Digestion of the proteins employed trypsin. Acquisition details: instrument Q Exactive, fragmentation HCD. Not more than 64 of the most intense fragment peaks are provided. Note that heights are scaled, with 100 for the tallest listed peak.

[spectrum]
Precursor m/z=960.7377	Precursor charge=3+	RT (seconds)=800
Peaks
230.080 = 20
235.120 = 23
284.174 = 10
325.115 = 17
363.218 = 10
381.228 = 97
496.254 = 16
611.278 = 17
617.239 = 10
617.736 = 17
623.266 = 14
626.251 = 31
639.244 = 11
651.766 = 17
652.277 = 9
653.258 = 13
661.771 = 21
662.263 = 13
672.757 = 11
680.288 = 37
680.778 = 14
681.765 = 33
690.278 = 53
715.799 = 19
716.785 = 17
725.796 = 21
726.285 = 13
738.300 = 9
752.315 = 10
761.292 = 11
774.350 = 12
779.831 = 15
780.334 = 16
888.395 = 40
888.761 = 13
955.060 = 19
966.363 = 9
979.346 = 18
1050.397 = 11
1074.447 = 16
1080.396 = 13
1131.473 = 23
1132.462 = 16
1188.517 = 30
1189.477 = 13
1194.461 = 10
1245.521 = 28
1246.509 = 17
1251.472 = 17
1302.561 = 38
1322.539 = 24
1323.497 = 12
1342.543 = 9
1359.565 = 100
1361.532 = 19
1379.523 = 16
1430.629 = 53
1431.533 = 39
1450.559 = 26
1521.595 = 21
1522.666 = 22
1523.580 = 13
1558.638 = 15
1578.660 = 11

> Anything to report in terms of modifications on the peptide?
Nope.

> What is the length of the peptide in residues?
Residue count: 34.

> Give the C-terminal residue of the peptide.
K (lysine).

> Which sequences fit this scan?
DNAGDQHGGGGGGGGGAGAAGGGGGGENYDDPHK
Confidence: 0.99

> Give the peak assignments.
284.17 [y2]; 381.23 [y3]; 496.25 [y4]; 611.28 [y5]; 774.35 [y6]; 888.40 [y7]; 1074.45 [y9]; 1131.47 [y10]; 1188.52 [y11]; 1245.52 [y12]; 623.27 [y12(2+)]; 1302.56 [y13]; 651.77 [y13(2+)]; 1359.57 [y14]; 680.29 [y14(2+)]; 1430.63 [y15]; 715.80 [y15(2+)]; 1558.64 [y17]; 779.83 [y17(2+)]; 230.08 [b2]; 966.36 [b11]; 1080.40 [b13]; 1194.46 [b15]; 1251.47 [b16]; 626.25 [b16(2+)]; 1322.54 [b17]; 661.77 [b17(2+)]; 1379.52 [b18]; 690.28 [b18(2+)]; 1450.56 [b19]; 725.80 [b19(2+)]; 1521.60 [b20]; 761.29 [b20(2+)]; 1578.66 [b21]; 363.22 [y3-H2O]; 1342.54 [y14-NH3]; 617.24 [b16-H2O(2+)]; 617.74 [b16-NH3(2+)]; 653.26 [b17-NH3(2+)]; 1361.53 [b18-H2O]; 681.77 [b18-NH3(2+)]; 716.79 [b19-H2O(2+)]; 752.32 [b20-H2O(2+)]; 955.06 [precursor-NH3(3+)]; 235.12 [int. PH]; 780.33 [y17(2+) iso1]

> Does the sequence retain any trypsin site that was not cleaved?
No, none.